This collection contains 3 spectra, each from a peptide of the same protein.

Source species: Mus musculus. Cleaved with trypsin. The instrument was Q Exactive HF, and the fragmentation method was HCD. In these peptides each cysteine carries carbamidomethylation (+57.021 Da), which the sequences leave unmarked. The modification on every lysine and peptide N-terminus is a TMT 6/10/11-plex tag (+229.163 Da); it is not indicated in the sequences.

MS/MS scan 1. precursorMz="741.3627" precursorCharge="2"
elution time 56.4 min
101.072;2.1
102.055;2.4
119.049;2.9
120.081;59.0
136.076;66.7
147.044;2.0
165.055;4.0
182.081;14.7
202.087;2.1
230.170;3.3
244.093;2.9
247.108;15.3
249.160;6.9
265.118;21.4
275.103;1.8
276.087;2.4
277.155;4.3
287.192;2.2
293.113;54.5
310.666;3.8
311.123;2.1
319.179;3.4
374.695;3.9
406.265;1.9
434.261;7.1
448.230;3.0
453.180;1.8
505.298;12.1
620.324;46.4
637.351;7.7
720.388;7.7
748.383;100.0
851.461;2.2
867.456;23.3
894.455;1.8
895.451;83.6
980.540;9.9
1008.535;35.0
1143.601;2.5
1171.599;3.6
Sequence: GFADQFLYEY (prob. 99%)
Annotated peaks:
182.081	y1
311.123	y2
287.192	b1
434.261	b2
505.298	b3
620.324	b4
748.383	b5
895.451	b6
1008.535	b7
1171.599	b8
293.113	y2-18
406.265	a2
720.388	a5
867.456	a6
980.540	a7
1143.601	a8
244.093	internal DQ
249.160	internal LY-28
277.155	internal LY
101.072	imm Q
102.055	imm E
120.081	imm F
136.076	imm Y
230.170	cleaved tag

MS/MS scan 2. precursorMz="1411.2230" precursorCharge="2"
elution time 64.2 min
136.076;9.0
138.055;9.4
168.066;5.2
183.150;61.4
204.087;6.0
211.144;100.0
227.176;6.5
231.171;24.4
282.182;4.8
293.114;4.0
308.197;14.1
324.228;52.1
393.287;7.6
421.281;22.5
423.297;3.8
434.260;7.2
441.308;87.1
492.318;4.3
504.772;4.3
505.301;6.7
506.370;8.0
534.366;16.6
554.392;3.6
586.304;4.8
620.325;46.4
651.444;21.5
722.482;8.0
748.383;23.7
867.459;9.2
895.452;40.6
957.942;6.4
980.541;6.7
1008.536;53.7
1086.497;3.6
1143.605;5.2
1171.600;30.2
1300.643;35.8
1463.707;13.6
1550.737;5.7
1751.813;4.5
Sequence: GFADQFLYEYSSNYGQAPLPLLV (prob. 99%)
Annotated peaks:
231.171	y2
441.308	y4
554.392	y5
651.444	y6
722.482	y7
434.260	b2
505.301	b3
620.325	b4
748.383	b5
895.452	b6
1008.536	b7
1171.600	b8
1300.643	b9
1463.707	b10
1550.737	b11
1751.813	b13
423.297	y4-18
867.459	a6
980.541	a7
1143.605	a8
183.150	internal PL-28
211.144	internal PL
227.176	internal LL
282.182	internal APL
293.114	internal YE
308.197	internal PLP
324.228	internal LPL
421.281	internal PLPL
534.366	internal PLPLL
136.076	imm Y

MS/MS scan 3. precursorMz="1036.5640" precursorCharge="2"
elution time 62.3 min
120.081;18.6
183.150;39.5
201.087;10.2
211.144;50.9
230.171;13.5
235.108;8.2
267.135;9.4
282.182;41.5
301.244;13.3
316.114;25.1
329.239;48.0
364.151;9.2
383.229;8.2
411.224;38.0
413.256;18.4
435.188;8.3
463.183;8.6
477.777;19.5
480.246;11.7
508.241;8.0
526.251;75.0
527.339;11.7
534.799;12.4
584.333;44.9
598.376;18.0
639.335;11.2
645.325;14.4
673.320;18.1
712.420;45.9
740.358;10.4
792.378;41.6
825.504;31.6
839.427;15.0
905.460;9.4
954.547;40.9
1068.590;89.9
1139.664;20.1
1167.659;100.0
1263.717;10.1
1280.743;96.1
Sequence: VPTANLENVLPLAEDFT (prob. 99%)
Annotated peaks:
267.135	y2
792.378	y7
905.460	y8
329.239	b1
527.339	b3
598.376	b4
712.420	b5
825.504	b6
954.547	b7
1068.590	b8
1167.659	b9
1280.743	b10
364.151	y3-18
1263.717	b10-17
301.244	a1
1139.664	a9
183.150	internal LP-28
201.087	internal AE
211.144	internal LP
282.182	internal PLA
316.114	internal AED
411.224	internal PLAE
463.183	internal AEDF
526.251	internal PLAED
673.320	internal PLAEDF
120.081	imm F
230.171	cleaved tag

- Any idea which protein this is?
  Vitamin D-binding protein (Gc, P21614).

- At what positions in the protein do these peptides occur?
  GFADQFLYEY (154-163), GFADQFLYEYSSNYGQAPLPLLV (154-176), VPTANLENVLPLAEDFT (243-259).

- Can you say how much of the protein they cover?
  Together they cover 40 out of 476 residues (8%).